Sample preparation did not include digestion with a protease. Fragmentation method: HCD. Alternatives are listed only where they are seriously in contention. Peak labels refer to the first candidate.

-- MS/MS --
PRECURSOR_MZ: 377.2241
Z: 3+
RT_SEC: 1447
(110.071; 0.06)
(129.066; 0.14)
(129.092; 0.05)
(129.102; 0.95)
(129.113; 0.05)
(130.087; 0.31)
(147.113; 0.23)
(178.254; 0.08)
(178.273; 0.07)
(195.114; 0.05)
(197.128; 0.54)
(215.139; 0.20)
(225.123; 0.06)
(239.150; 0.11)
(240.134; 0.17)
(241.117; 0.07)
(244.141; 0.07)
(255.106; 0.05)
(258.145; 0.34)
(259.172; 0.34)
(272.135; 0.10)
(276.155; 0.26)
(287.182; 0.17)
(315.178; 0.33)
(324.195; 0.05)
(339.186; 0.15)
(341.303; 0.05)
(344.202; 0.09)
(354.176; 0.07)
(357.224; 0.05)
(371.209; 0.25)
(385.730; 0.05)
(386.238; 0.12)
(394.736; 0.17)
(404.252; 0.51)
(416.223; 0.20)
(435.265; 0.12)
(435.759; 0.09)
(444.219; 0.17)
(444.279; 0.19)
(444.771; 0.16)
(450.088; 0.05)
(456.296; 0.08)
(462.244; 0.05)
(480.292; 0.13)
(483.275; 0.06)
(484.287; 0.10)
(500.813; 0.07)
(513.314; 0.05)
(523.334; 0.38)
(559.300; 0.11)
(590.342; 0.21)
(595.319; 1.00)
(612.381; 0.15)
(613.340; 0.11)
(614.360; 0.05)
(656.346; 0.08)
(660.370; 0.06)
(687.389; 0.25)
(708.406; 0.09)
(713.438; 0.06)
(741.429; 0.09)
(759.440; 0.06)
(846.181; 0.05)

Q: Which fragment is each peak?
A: y1+ at 147.113; y2+ at 276.155; y3+ at 404.252; y4++ at 259.172; y6++ at 394.736; y8++ at 500.813; y1-H2O+ at 129.102; y1-NH3+ at 130.087; y2-H2O+ at 258.145; y3-H2O+ at 386.238; y6-H2O++ at 385.730; y7-H2O++ at 435.265; y7-NH3++ at 435.759; b2-H2O+ at 225.123; b3-H2O+ at 324.195; b4-H2O+ at 480.292; b5-H2O+ at 595.319; b6-H2O+ at 708.406; b8-H2O++ at 483.275; a2+ at 215.139; internal RD-CO at 244.141; internal RD at 272.135; internal IVRD at 484.287; internal RDIK at 513.314; R immonium at 129.113

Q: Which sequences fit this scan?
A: EIVRDIKEK, 90%